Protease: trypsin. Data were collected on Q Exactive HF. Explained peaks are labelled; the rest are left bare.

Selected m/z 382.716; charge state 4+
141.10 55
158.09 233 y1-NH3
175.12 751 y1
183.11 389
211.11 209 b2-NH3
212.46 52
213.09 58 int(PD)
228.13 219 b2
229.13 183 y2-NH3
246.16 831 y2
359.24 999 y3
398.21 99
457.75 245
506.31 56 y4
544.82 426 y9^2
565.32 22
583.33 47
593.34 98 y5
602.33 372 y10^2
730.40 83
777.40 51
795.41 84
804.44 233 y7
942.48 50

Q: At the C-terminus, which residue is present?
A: R = arginine.

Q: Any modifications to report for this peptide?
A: No.

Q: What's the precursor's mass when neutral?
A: It is 1526.835 Da, since (m/z − 1.00728) × 4 gives that value.

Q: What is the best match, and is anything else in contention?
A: LNPDKRPNSFLAR
Assignment confidence: confident, 99%
Other contenders: -